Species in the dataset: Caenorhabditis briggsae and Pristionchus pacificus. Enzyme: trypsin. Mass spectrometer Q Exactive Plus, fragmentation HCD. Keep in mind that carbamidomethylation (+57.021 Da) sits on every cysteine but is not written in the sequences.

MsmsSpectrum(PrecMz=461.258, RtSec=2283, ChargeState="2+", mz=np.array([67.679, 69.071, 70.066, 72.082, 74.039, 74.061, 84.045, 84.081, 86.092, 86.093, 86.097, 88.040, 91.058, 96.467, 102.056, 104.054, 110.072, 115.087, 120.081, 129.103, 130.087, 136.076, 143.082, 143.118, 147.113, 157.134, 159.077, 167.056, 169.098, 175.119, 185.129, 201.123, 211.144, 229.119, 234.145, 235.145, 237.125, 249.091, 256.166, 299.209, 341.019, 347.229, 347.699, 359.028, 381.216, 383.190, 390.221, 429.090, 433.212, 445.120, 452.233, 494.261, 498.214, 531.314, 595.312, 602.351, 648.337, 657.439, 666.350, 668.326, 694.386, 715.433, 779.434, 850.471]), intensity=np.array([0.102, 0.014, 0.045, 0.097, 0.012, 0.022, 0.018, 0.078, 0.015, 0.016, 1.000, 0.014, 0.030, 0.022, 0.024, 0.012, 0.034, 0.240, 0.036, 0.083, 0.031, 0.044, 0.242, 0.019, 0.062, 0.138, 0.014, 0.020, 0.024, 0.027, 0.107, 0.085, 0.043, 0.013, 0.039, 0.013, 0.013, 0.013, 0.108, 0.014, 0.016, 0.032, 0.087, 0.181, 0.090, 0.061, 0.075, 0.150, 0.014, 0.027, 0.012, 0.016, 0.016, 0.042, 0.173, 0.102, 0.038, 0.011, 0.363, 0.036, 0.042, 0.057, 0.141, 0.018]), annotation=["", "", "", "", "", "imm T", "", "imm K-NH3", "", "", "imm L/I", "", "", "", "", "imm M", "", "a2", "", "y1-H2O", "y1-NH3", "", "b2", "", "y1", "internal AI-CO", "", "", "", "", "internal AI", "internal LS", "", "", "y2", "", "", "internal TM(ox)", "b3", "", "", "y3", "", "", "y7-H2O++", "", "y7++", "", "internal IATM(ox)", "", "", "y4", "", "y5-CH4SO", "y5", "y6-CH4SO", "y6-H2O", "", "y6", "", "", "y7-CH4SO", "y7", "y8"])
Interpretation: AAIATM(ox)LSK
ID confidence: 99%
Not ruled out: none
Modified residues: oxidation on M6
Molecular formula: C39H72N10O13S
Intensity explained: 72%
Bond coverage: 8 of 8
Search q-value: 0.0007
Source protein: UTP--glucose-1-phosphate uridylyltransferase (WBGene00098047, A0A2A6CD55)
Measured neutral mass: 920.501 Da
Order taken from the database: none